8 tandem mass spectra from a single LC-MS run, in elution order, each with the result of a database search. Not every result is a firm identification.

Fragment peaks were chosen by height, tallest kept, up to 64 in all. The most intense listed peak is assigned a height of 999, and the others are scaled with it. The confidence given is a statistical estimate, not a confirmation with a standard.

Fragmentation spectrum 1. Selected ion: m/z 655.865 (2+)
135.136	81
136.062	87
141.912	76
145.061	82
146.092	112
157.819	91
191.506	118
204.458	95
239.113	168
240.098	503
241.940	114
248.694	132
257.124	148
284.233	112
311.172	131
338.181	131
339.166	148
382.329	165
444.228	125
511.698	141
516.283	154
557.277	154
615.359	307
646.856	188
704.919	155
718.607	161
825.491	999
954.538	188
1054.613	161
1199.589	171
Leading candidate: QQVEPIVAAAQR via the M+1 peak, 90%
Calculated mass: 1308.7150 Da
Explained peaks:
| m/z | ion |
|---|---|
| 516.28 | y5 |
| 615.36 | y6 |
| 825.49 | y8 |
| 954.54 | y9 |
| 257.12 | b2 |
| 239.11 | b2-H2O |
| 240.10 | b2-NH3 |
| 338.18 | b3-H2O |
| 339.17 | b3-NH3 |
| 646.86 | p-NH3^2 |

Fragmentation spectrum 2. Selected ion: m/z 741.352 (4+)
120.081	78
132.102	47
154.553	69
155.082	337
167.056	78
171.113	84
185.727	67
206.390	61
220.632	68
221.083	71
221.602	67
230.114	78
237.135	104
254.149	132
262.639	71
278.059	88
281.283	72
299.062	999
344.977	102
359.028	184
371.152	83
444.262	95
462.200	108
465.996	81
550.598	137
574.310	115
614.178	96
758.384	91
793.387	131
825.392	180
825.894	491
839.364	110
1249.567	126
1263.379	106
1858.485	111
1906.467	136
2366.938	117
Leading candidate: VHSGTDGNATATSIPGVFAAGDVM[Oxidation]DHVYR via the M+1 peak, 60%
Explained peaks:
| m/z | ion |
|---|---|
| 574.31 | y4 |
| 1249.57 | y11 |
| 825.39 | y15^2 |
| 550.60 | y15^3 |
| 237.14 | b2 |
| 839.36 | b9 |
| 793.39 | y15-CH4SO^2 |
| 462.20 | b10-NH3^2 |
| 120.08 | immonium F |
| 825.89 | y15^2 M+1 |

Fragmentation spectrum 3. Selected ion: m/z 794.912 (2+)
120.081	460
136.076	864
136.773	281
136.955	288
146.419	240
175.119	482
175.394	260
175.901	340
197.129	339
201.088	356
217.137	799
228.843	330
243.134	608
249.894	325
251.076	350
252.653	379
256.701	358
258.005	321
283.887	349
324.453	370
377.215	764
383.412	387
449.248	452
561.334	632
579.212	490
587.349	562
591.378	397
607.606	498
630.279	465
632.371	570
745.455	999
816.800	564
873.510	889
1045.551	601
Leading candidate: LENDGWQLAAITTR via the M+1 peak, 99%
Calculated mass: 1586.8053 Da
Explained peaks:
| m/z | ion |
|---|---|
| 175.12 | y1 |
| 377.22 | y3 |
| 561.33 | y5 |
| 632.37 | y6 |
| 745.46 | y7 |
| 873.51 | y8 |
| 243.13 | b2 |

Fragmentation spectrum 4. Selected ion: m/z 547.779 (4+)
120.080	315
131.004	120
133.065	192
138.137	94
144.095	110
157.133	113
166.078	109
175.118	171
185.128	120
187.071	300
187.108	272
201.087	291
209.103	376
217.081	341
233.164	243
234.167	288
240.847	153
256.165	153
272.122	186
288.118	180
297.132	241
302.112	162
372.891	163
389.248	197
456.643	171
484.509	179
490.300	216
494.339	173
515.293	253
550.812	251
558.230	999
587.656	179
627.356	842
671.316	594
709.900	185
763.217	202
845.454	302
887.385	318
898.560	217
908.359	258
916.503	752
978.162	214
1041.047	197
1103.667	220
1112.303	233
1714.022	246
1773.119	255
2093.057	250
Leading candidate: AHYDAITDAEALAAFHTLTR via the M+1 peak, 99%
Calculated mass: 2186.0756 Da
Explained peaks:
| m/z | ion |
|---|---|
| 175.12 | y1 |
| 389.25 | y3 |
| 490.30 | y4 |
| 627.36 | y5 |
| 845.45 | y7 |
| 916.50 | y8 |
| 515.29 | y9^2 |
| 550.81 | y10^2 |
| 209.10 | b2 |
| 558.23 | b5 |
| 671.32 | b6 |
| 887.39 | b8 |
| 157.13 | internal AI-CO |
| 185.13 | internal AI |
| 187.07 | internal DA |
| 201.09 | internal AE |
| 217.08 | internal TD |
| 256.17 | internal ALA |
| 272.12 | internal AEA |
| 288.12 | internal TDA |
| 120.08 | immonium F |

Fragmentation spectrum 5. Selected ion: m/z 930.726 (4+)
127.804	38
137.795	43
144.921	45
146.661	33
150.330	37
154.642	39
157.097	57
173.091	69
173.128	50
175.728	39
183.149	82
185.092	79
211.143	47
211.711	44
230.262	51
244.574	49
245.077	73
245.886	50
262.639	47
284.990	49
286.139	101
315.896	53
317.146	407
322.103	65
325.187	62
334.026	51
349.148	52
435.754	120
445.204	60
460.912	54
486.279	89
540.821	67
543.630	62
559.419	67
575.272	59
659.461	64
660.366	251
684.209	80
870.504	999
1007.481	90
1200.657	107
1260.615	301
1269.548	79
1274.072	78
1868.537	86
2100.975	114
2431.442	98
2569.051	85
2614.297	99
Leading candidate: LGDEGVDLVVTHMSGIM[Oxidation]SHPVQTVTGATPLTEAIAR via the M+1 peak, 30%; LGDEGVDLVVTHM[Oxidation]SGIMSHPVQTVTGATPLTEAIAR via the M+1 peak, 30%
The peaks do not settle the modification site.
Explained peaks, taking the likeliest candidate:
| m/z | ion |
|---|---|
| 660.37 | y6 |
| 870.50 | y8 |
| 435.75 | y8^2 |
| 486.28 | y9^2 |
| 1200.66 | y12 |
| 286.14 | b3 |
| 325.19 | internal PVQ |

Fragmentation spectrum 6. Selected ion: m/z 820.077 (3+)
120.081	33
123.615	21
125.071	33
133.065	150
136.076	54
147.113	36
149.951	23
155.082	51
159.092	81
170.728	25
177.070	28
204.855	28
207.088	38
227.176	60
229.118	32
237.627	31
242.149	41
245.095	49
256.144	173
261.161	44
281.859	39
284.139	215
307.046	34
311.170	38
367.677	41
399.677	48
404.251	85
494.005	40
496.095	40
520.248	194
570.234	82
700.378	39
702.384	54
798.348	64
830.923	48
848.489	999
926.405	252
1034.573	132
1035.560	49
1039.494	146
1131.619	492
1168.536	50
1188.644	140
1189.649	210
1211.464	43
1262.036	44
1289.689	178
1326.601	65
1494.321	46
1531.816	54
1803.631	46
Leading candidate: HSTPM[Oxidation]LDQLETGPWPSFISGIK via the M+1 peak, 99%
Calculated mass: 2456.2046 Da
Explained peaks:
| m/z | ion |
|---|---|
| 147.11 | y1 |
| 404.25 | y4 |
| 848.49 | y8 |
| 1034.57 | y9 |
| 1131.62 | y10 |
| 1188.64 | y11 |
| 1289.69 | y12 |
| 1531.82 | y14 |
| 570.23 | b5 |
| 798.35 | b7 |
| 399.68 | b7^2 |
| 926.41 | b8 |
| 1039.49 | b9 |
| 520.25 | b9^2 |
| 1168.54 | b10 |
| 1326.60 | b12 |
| 207.09 | b2-H2O |
| 155.08 | internal GP |
| 229.12 | internal LD |
| 242.15 | internal QL |
| 245.10 | internal PM[Oxidation] |
| 256.14 | internal PW-CO |
| 261.16 | internal FI |
| 284.14 | internal PW |
| 120.08 | immonium F |
| 159.09 | immonium W |
| 1189.65 | y11 M+1 |

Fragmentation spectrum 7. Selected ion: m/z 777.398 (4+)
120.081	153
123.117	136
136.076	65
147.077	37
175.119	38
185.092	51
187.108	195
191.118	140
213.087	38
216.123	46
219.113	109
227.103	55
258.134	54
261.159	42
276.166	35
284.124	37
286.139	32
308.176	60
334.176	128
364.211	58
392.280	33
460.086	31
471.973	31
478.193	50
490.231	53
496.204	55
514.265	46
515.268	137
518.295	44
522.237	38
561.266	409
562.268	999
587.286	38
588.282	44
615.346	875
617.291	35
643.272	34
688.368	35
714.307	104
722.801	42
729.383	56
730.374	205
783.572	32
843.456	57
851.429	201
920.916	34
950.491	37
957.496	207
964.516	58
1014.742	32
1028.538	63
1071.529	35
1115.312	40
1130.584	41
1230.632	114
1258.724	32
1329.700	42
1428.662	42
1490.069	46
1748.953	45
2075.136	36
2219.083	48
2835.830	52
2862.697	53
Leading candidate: AFLADIGYLVPEGPDFAVTTANLDPEITR via the M+1 peak, 99%
Calculated mass: 3104.5706 Da
Explained peaks:
| m/z | ion |
|---|---|
| 175.12 | y1 |
| 276.17 | y2 |
| 518.30 | y4 |
| 615.35 | y5 |
| 308.18 | y5^2 |
| 730.37 | y6 |
| 843.46 | y7 |
| 957.50 | y8 |
| 1028.54 | y9 |
| 1230.63 | y11 |
| 1329.70 | y12 |
| 1071.53 | y20^2 |
| 219.11 | b2 |
| 688.37 | b7 |
| 851.43 | b8 |
| 964.52 | b9 |
| 191.12 | a2 |
| 185.09 | internal PD-CO |
| 213.09 | internal PD |
| 227.10 | internal PE |
| 261.16 | internal FL |
| 284.12 | internal PEG |
| 286.14 | internal DIG |
| 334.18 | internal IGY |
| 496.20 | internal PEGPD |
| 643.27 | internal PEGPDF |
| 120.08 | immonium F |
| 136.08 | immonium Y |

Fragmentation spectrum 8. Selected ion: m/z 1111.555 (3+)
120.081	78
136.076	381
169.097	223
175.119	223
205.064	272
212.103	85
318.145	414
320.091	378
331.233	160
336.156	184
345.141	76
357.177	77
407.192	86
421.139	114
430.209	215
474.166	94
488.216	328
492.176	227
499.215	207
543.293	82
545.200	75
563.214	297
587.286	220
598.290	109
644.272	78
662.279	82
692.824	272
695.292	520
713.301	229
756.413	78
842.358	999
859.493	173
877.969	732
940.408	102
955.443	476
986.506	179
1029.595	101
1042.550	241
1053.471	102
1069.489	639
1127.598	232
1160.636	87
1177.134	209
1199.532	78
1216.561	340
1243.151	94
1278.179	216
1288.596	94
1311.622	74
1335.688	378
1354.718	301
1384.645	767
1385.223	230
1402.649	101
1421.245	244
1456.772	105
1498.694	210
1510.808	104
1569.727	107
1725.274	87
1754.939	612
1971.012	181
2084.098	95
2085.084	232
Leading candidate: M[Oxidation]GDTAAVDAMVAVLTDPFGVGHMGITAENLAIK via the M+1 peak, 99%
Calculated mass: 3330.6298 Da
Explained peaks:
| m/z | ion |
|---|---|
| 331.23 | y3 |
| 859.49 | y8 |
| 1029.60 | y10 |
| 1160.64 | y11 |
| 1354.72 | y13 |
| 1510.81 | y15 |
| 1754.94 | y17 |
| 877.97 | y17^2 |
| 1971.01 | y19 |
| 2084.10 | y20 |
| 1042.55 | y20^2 |
| 1127.60 | y22^2 |
| 1177.13 | y23^2 |
| 1278.18 | y25^2 |
| 1335.69 | y26^2 |
| 1385.22 | y27^2 |
| 205.06 | b2 |
| 320.09 | b3 |
| 421.14 | b4 |
| 492.18 | b5 |
| 563.21 | b6 |
| 662.28 | b7 |
| 474.17 | b5-H2O |
| 499.22 | b6-CH4SO |
| 545.20 | b6-H2O |
| 644.27 | b7-H2O |
| 345.14 | internal GDTA |
| 357.18 | internal ENL |
| 120.08 | immonium F |
| 2085.08 | y20 M+1 |

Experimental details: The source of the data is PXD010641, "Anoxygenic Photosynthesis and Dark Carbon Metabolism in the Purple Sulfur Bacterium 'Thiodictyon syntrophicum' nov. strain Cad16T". Sample origin: Candidatus Thiodictyon syntrophicum str. Cad16. Sample conditions: strain: Cad16T; genome: GCA_002813775.1; material: cells from in situ dialysis bag culture; medium: autotrophic Pfennig's medium II; setting: Lake Cadagno chemocline, in situ. Digest: trypsin. Acquisition details: instrument Q Exactive, fragmentation HCD.